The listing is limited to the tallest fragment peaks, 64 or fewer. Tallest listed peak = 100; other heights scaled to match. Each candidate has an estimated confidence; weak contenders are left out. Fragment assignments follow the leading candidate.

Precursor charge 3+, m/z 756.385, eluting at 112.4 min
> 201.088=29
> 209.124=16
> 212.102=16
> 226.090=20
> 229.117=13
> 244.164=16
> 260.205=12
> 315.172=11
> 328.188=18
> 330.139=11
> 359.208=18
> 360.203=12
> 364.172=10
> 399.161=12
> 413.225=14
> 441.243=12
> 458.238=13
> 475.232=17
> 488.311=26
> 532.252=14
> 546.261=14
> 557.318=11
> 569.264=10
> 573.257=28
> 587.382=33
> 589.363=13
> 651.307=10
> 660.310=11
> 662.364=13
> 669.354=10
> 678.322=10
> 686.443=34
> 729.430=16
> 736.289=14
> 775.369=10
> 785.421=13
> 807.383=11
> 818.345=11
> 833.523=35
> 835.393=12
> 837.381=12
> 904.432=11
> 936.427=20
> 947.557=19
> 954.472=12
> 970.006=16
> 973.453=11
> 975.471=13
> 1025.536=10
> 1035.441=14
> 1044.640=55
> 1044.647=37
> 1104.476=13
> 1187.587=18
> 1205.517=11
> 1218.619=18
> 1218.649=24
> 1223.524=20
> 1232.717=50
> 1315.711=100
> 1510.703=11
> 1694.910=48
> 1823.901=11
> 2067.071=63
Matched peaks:
488.311,y4
587.382,y5 +V
686.443,y6 +V
833.523,y7 +F
947.557,y8 +N
1694.910,y15
2067.071,y18 +ENE
201.088,b2 +AE
1035.441,b9
1223.524,b11 +ST
1104.476,b10-H2O
1205.517,b11-H2O
328.188,int VVE
Assignment: AEENEPEHVSTPNFVVEVLK (confidence 0.90)
Modifications: none | Monoisotopic mass: 2266.1117 Da | Matched intensity: 29% | Backbone bonds with an ion: 9 of 19 | Observed mass: 2266.133 Da | Stretches of unproven order: A1-E2, E3-E5, P6-V9, S10-T11, E17-K20

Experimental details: The sample was obtained from Xenopus laevis. Recorded for this sample: material: chromatin immunoprecipitate from sperm nuclei replicated in egg extract; extract: formaldehyde cross-linked chromatin immunoprecipitation, in-gel tryptic digest. Proteins were digested with trypsin. Instrument used: TripleTOF 4600.